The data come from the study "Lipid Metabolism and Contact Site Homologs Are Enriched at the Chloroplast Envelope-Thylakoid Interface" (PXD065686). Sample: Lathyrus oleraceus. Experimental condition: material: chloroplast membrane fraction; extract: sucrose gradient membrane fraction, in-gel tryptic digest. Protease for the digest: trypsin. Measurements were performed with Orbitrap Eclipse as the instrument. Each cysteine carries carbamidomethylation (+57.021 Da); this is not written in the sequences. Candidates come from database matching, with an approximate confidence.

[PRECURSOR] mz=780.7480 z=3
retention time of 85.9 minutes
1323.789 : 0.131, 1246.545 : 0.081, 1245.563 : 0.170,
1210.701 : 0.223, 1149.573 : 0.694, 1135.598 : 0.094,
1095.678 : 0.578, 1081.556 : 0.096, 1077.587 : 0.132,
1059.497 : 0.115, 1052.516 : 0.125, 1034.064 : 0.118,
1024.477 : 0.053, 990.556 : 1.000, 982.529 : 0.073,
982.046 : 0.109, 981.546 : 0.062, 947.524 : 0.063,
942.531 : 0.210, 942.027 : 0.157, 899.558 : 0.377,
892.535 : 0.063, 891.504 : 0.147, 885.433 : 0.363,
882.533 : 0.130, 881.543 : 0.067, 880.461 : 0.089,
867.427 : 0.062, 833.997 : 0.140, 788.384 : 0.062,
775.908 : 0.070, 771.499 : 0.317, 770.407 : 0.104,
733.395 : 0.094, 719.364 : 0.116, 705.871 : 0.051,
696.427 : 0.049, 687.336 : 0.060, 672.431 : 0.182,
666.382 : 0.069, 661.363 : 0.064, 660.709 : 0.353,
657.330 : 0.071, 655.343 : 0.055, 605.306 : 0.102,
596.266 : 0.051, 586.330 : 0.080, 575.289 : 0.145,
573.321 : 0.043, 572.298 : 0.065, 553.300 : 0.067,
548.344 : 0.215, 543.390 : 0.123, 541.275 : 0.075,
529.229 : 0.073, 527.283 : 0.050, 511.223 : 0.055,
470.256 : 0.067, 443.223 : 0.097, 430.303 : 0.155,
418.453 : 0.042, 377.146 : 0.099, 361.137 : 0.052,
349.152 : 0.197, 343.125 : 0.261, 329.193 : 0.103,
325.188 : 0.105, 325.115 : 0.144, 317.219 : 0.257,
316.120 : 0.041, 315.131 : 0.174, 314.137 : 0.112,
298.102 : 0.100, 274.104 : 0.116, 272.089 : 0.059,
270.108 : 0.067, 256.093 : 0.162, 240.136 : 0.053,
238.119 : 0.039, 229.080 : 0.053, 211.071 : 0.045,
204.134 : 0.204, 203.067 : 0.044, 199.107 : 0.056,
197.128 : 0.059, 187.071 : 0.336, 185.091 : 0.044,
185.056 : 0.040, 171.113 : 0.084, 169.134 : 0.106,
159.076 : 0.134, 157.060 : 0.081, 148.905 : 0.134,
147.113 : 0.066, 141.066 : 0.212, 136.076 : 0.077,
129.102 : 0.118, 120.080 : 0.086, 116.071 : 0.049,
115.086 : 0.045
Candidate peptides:
1. ADSSPTDSQKLDPVQVELLLGK, near certain
Formula: C101H170N26O37 | Precursor error: +0.1 ppm | Matched intensity: 56% | Taxon: Pisum sativum | Residues whose order the peaks leave open: A1-D2, S8-K10, P13-V14
Peak identities: 129.102 is y1-H2O, 147.113 is y1, 159.076 is a2, 169.134 is PV-CO internal, 171.113 is LG internal, 185.056 is DS-H2O internal, 185.091 is SP internal, 187.071 is b2, 197.128 is PV internal, 199.107 is PT internal, 203.067 is DS internal, 204.134 is y2, 256.093 is b3-H2O, 274.104 is b3, 314.137 is PTD internal, 317.219 is y3, 325.188 is PVQ internal, 343.125 is b4-H2O, 361.137 is b4, 430.303 is y4, 529.229 is PTDSQ internal, 543.390 is y5, 548.344 is y10++, 553.300 is PVQVE internal, 666.382 is PVQVEL internal, 672.431 is y6, 771.499 is y7, 833.997 is y15++, 881.543 is y8-H2O, 882.533 is y8-NH3, 891.504 is y16++, 899.558 is y8, 942.027 is y17++, 942.531 is y17++ M+1, 981.546 is y18-H2O++, 982.046 is y18-NH3++, 990.556 is y18++, 1034.064 is y19++, 1077.587 is y20++, 1095.678 is y10, 1210.701 is y11, 1245.563 is b12, 1323.789 is y12